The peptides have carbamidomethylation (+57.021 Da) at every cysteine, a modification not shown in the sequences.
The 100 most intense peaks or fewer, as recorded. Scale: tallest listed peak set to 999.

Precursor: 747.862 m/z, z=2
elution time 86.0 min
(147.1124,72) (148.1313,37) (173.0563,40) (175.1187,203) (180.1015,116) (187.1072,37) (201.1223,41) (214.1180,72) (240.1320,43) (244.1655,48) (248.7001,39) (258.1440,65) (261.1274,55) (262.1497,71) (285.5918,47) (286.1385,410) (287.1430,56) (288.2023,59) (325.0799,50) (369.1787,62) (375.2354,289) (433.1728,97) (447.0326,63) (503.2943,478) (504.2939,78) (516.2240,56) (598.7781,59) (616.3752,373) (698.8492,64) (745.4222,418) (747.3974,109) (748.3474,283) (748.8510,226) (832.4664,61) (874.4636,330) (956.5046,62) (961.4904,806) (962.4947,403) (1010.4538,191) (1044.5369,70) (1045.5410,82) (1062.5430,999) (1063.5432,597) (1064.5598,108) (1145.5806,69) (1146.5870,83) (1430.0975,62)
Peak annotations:
175.1187 → y1+
288.2023 → y2+
375.2354 → y3+
503.2943 → y5+
616.3752 → y6+
745.4222 → y7+
874.4636 → y8+
961.4904 → y9+
1062.5430 → y10+
173.0563 → b2+
286.1385 → b3+
433.1728 → b4+
1044.5369 → y10-H2O+
1145.5806 → y11-CH4SO+
369.1787 → b4-CH4SO+
258.1440 → a3+
201.1223 → internal SI
261.1274 → internal LM[+15.9949]
287.1430 → b3+ isotope
504.2939 → y5+ isotope
962.4947 → y9+ isotope
1045.5410 → y10-H2O+ isotope
1063.5432 → y10+ isotope
1146.5870 → y11-CH4SO+ isotope
Possible peptides:
1) GDLM[+15.9949]TSEELGASIR 99%
Molecular formula: C60H103N17O25S; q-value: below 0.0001; Residues whose order the peaks leave open: G1-D2, G10-A11

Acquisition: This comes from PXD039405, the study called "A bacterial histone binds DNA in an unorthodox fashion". Sample conditions: organism: Bdellovibrio bacteriovorus; material: cells; extract: whole cell extract; method: Q Exactive, HCD, 120 min gradient. Proteins were proteolysed with trypsin. The spectra were recorded with HCD fragmentation.